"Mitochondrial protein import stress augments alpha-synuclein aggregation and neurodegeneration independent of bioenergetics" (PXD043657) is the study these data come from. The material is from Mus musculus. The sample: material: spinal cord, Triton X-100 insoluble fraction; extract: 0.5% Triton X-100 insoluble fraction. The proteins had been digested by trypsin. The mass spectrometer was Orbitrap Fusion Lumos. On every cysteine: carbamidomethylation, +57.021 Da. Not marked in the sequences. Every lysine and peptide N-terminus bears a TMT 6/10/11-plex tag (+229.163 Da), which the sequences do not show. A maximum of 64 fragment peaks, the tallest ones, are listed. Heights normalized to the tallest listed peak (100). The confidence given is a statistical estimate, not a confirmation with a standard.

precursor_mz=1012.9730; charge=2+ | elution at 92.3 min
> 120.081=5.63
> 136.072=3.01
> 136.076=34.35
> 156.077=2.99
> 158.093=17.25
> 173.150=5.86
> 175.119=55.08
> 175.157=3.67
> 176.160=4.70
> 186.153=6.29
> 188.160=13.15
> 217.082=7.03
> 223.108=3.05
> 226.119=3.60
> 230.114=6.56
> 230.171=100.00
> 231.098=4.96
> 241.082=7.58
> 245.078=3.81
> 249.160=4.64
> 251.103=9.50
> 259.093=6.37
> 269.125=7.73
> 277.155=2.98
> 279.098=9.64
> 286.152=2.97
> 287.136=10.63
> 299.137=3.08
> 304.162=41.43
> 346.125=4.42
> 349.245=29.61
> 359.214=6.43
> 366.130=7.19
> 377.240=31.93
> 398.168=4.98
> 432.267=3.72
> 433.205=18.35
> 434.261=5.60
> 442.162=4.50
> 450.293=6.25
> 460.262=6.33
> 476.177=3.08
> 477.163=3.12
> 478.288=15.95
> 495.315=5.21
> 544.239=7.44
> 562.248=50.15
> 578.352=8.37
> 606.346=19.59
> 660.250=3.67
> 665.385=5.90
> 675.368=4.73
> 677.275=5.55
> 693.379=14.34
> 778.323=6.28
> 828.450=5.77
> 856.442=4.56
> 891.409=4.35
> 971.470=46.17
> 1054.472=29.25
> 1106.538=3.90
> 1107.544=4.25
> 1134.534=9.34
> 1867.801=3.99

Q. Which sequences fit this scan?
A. FTQSYDYLTDEEER 99%

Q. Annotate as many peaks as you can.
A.
175.119	y1
304.162	y2
433.205	y3
562.248	y4
677.275	y5
778.323	y6
891.409	y7
1054.472	y8
377.240	b1
478.288	b2
606.346	b3
693.379	b4
856.442	b5
971.470	b6
1134.534	b7
158.093	y1-NH3
286.152	y2-H2O
287.136	y2-NH3
544.239	y4-H2O
660.250	y5-NH3
675.368	b4-H2O
349.245	a1
450.293	a2
578.352	a3
665.385	a4
828.450	a5
1106.538	a7
217.082	int TD
223.108	int SY-CO
230.114	int TQ
231.098	int EE-CO
241.082	int EE-H2O
245.078	int DE
249.160	int YL-CO
251.103	int SY
259.093	int EE
277.155	int YL
279.098	int YD
346.125	int TDE
366.130	int SYD
442.162	int YDY
120.081	Imm-F
136.076	Imm-Y
230.171	tag ion
1107.544	a7 M+1

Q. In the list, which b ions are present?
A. b1, b2, b3, b4, b5, b6 and b7.